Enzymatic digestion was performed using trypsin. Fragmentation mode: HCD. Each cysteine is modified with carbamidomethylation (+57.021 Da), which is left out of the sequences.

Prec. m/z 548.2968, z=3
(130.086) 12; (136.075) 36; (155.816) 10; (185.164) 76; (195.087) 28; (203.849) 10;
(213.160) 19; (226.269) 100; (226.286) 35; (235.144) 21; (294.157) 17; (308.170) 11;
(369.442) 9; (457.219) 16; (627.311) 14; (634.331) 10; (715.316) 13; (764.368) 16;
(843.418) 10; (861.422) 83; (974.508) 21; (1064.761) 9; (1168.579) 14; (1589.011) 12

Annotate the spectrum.
627.311: y5, 764.368: y6 +H, 861.422: y7 +P, 974.508: y8 +I, 1168.579: y10 +GH, 634.331: y11++ +V, 213.160: b2 +VI, 130.086: y1-NH3, 843.418: y7-H2O, 185.164: a2, 195.087: int(GH), 294.157: int(VGH), 308.170: int(GHI), 457.219: int(YVGH), 715.316: int(PHGFFE), 136.075: immonium Y

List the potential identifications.
1) VIYVGHIPHGFFEK 0.99

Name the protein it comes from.
Uncharacterized protein (CHLRE_08g368500v5, A8J450, Chlamydomonas reinhardtii), residues 25 to 38.

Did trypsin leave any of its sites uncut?
Zero missed sites.

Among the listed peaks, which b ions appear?
b2.